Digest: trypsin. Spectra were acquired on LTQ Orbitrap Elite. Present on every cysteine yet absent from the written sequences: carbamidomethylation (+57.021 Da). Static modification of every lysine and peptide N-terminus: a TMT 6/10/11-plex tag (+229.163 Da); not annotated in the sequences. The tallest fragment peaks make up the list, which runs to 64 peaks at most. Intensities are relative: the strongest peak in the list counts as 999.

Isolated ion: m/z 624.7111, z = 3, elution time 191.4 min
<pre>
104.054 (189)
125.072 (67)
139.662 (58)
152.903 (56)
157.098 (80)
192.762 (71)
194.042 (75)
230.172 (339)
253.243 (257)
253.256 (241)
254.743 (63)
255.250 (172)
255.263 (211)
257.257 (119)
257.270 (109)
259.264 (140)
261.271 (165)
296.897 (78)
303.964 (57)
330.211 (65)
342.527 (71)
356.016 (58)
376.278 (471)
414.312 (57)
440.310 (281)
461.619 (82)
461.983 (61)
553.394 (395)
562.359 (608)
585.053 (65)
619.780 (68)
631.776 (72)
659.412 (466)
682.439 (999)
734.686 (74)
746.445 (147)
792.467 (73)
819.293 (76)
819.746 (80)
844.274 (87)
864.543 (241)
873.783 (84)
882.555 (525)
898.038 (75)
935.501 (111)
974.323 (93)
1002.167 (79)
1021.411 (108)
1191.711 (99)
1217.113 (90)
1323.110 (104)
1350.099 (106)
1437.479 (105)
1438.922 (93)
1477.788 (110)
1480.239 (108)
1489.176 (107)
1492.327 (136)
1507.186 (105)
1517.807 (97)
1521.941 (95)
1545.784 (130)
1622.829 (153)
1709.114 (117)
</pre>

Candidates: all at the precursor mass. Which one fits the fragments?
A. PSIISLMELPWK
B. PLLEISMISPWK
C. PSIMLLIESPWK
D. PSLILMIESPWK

B
Series b and y, matched ions: 4 for A, 9 for B, 5 for C and 5 for D.

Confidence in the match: confident, 99%
Ion assignments:
ion	m/z
immonium M	104.054
intact tag	230.172
y3++	330.211
y1	376.278
b2	440.310
b3	553.394
y2	562.359
y3	659.412
b4	682.439
y4	746.445
b6-H2O	864.543
b6	882.555